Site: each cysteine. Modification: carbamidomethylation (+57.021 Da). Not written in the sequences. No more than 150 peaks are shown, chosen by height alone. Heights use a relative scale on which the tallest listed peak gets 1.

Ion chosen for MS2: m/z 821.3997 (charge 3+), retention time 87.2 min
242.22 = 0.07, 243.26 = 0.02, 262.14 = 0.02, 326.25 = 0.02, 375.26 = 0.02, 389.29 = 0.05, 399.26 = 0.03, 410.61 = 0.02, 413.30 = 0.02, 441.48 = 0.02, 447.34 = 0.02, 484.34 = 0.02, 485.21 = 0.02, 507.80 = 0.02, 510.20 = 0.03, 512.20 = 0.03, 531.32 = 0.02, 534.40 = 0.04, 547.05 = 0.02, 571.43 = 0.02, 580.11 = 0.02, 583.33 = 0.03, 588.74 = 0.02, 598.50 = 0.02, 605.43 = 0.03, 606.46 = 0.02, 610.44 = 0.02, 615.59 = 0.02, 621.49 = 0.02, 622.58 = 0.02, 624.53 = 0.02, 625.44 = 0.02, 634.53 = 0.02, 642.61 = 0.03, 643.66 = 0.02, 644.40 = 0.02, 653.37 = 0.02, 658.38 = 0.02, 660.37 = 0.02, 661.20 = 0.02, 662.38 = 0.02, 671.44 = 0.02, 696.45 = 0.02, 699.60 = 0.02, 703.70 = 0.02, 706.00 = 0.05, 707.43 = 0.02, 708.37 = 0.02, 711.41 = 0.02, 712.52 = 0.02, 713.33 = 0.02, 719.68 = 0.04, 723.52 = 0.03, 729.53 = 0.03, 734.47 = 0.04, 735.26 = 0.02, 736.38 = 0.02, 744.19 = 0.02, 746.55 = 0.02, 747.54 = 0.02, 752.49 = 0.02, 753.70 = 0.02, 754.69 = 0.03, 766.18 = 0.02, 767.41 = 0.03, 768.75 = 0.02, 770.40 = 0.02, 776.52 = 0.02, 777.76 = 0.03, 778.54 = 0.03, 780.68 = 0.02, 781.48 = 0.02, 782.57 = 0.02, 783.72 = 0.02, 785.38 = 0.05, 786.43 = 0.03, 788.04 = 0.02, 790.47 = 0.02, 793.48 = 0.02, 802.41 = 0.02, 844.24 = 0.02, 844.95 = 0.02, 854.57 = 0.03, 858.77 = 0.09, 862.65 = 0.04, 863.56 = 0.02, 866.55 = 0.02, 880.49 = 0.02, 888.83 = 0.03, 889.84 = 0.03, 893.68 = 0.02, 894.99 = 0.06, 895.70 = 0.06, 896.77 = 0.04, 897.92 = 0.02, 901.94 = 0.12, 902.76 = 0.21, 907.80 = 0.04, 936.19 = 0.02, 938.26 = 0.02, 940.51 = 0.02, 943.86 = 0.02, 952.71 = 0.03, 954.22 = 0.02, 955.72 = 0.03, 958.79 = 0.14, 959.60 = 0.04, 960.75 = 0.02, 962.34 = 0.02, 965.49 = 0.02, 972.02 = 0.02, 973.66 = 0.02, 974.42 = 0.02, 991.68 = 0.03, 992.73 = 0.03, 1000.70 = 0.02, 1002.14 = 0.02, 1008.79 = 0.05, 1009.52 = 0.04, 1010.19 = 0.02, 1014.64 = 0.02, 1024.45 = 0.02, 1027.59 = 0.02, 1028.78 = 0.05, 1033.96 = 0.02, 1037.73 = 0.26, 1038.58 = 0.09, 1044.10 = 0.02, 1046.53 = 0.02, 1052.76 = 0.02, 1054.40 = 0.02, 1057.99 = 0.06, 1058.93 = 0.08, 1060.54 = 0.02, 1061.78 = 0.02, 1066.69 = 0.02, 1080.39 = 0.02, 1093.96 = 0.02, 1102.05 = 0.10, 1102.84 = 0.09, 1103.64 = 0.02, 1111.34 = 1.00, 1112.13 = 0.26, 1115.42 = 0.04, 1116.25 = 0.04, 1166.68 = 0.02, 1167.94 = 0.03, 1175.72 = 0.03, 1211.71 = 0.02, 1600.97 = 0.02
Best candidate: IQFGTLSDYFDALEKEASANSR (99%)
Mods: none | Monoisotopic mass: 2461.1761 Da | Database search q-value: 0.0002 | Protein match: Alpha-mannosidase (JEQ12_017144, A0A836A4M7) | Location: 460-481 | Species: Ovis aries
Fragment annotation:
y2	262.14
y4	447.34
y6	605.43
y7	734.47
y9	991.68
y11	1175.72
y15^2+	858.77
y16^2+	901.94
y17^2+	958.79
y19^2+	1037.73
y20^2+	1111.34
b2	242.22
b3	389.29
b6	660.37
b19^2+	1044.10
y20-H2O^2+	1102.05

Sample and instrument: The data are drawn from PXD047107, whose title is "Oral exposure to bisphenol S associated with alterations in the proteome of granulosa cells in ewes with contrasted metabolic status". The sample was prepared from Ovis aries. The study examines how chronic oral bisphenol S exposure (0 or 50 µg/kg/day) affects the granulosa cell proteome of ewes on restricted or well-fed diets, in a 2x2 design with 4 pooled biological replicates per group. Conditions of this sample: strain: Ile-de-France; material: granulosa cells from preovulatory follicles; fraction: gel band 1. Digest: trypsin. MS/MS acquired on LTQ Orbitrap Velos. Fragments were measured at unit resolution, so match them within 0.5 m/z.